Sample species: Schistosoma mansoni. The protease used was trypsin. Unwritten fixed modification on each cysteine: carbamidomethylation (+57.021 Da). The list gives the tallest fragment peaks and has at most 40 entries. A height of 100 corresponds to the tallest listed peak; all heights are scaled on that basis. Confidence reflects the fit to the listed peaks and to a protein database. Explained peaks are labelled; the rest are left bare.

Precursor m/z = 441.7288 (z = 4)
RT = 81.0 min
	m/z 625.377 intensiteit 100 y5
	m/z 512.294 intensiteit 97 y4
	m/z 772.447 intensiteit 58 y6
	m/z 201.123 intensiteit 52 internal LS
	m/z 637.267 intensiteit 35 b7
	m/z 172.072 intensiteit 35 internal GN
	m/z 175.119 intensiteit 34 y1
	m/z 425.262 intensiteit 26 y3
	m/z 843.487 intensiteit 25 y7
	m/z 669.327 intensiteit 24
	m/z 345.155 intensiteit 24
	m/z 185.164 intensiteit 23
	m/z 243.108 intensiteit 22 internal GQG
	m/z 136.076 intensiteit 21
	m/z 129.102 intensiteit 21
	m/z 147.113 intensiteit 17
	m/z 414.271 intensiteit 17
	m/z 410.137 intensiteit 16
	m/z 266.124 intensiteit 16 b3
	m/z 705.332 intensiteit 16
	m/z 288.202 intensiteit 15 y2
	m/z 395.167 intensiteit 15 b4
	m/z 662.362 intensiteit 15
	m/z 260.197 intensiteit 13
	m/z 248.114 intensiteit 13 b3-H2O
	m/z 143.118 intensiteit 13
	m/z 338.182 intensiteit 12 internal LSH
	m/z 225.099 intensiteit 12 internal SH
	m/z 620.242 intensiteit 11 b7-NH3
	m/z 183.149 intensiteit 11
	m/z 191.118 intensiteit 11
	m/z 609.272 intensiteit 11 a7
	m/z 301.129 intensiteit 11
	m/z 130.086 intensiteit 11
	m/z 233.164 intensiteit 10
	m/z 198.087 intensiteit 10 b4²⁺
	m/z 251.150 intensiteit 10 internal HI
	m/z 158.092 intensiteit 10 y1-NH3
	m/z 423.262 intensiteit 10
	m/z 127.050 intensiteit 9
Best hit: GAHEGQGLGNAFLSHIR (0.99)
Modified residues: none; Theoretical neutral mass: 1762.8863 Da; Bond coverage: 10 of 16; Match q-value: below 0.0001; Order taken from the database: G1-H3, G5-G7, L8-N10